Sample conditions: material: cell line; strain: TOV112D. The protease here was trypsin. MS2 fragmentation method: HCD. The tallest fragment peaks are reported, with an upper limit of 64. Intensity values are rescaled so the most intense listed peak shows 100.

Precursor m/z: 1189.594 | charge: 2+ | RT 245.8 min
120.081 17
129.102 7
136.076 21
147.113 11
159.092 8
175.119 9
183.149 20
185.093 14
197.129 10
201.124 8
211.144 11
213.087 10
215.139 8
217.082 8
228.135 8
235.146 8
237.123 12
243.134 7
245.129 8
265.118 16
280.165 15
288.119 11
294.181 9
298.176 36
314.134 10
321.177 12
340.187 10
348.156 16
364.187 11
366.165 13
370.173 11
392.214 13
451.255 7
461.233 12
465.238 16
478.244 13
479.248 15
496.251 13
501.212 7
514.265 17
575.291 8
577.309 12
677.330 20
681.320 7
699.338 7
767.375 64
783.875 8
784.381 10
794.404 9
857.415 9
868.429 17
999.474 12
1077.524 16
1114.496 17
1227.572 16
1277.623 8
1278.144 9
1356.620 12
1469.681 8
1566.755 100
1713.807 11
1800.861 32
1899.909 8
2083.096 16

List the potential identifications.
ITTYVSFPLELDMTPFMASSK (almost certain, 99%)

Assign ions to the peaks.
immonium F	120.081
y1-H2O	129.102
immonium Y	136.076
y1	147.113
int(PL-CO)	183.149
b2-H2O	197.129
int(PL)	211.144
b2	215.139
int(TY-CO)	237.123
int(LE)	243.134
int(FP)	245.129
int(TY)	265.118
b3-H2O	298.176
y3	321.177
int(PLE)	340.187
int(TTY-H2O)	348.156
int(TYV)	364.187
int(TTY)	366.165
y4	392.214
a4	451.255
b4-H2O	461.233
int(TTYV)	465.238
b4	479.248
int(PLELDM)	699.338
y7	767.375
y14^2+	783.875
y14^2+ isotope	784.381
b7-H2O	794.404
y15^2+	857.415
y8	868.429
y9	999.474
y10	1114.496
y11	1227.572
y12	1356.620
y13	1469.681
y14	1566.755
y15	1713.807
y16	1800.861
y17	1899.909